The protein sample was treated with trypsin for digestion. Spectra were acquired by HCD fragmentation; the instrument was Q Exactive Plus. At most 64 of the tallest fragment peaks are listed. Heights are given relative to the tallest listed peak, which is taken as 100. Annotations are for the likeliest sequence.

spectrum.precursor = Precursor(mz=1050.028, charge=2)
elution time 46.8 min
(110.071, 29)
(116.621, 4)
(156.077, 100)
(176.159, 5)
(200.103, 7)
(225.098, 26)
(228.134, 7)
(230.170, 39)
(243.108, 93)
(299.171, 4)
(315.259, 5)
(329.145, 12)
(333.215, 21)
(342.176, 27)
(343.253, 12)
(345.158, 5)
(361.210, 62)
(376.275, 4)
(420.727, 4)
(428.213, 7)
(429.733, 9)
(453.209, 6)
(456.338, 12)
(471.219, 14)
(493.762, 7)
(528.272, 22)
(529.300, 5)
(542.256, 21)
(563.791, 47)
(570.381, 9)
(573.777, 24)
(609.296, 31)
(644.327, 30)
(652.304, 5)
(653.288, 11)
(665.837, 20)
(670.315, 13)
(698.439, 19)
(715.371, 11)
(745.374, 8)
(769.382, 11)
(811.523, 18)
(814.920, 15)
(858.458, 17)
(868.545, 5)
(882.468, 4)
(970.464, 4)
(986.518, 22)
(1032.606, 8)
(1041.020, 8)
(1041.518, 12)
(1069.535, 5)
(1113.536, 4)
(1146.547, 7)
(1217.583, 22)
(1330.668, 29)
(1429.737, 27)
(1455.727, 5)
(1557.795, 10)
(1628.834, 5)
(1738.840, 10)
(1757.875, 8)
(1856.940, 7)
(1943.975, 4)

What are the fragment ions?
mz,ion
156.077,y_1 +H
243.108,y_2 +S
342.176,y_3 +V
471.219,y_4 +E
542.256,y_5 +A
670.315,y_6 +Q
769.382,y_7 +V
882.468,y_8 +L
1113.536,y_10 +C(cam)A
1455.727,y_13 +TLQ
1738.840,y_16 +PAD
361.210,b_1 +(tmt)-M
529.300,b_3 +PA
644.327,b_4 +D
745.374,b_5 +T
858.458,b_6 +L
986.518,b_7 +Q
1146.547,b_8 +C(cam)
1217.583,b_9 +A
1330.668,b_10 +L
1429.737,b_11 +V
1557.795,b_12 +Q
1628.834,b_13 +A
1757.875,b_14 +E
1856.940,b_15 +V
1943.975,b_16 +S
225.098,y_2-18
453.209,y_4-18
652.304,y_6-18
653.288,y_6-17
333.215,a_1
1041.020,parent-18(2+)
1041.518,parent-17(2+)
200.103,internal QA
228.134,internal VQ
299.171,internal VQA
329.145,internal QAE
345.158,internal C(cam)AL
428.213,internal VQAE
110.071,H immonium
230.170,cleaved tag

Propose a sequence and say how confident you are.
* (tmt)-MPADTLQC(cam)ALVQAEVSH, firm

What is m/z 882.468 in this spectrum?
Peak m/z 882.468 -> y_8: the last 8 residues (LVQAEVSH), charge 1+.

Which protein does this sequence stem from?
2Fe-2S iron-sulfur cluster binding domain-containing protein (E8L03_11880, A0ABX6NH41), residues 203 to 219 (shared; other genes: 1).